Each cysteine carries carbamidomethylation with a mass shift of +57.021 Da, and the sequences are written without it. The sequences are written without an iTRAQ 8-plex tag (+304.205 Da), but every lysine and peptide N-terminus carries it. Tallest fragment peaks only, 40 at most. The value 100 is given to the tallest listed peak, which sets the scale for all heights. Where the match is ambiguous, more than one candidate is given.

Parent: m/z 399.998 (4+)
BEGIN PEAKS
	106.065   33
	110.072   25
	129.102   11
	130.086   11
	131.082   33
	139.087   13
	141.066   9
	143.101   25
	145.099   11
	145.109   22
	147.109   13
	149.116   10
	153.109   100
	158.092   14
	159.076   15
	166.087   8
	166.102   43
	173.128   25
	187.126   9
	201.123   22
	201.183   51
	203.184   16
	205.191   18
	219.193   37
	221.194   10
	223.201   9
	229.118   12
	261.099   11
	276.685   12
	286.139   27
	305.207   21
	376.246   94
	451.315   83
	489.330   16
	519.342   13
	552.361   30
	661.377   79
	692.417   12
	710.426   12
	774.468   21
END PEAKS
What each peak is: 276.685: y(2)++; 286.139: internal LGD; 376.246: b(1); 451.315: y(1); 489.330: b(2); 552.361: y(2); 661.377: b(4); 692.417: y(4)-H2O; 710.426: y(4)
Putative peptide: ALGDLISATK
ID confidence: 99%
Elemental formula: C57[13C]14H125N17[15N]2O21
Bonds covered: 6 of 9
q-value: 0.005
Observed mass: 1595.963 Da
Residues the ladder does not order: G3-D4, S7-A8

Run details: Digestion: trypsin. Source instrument: Q Exactive.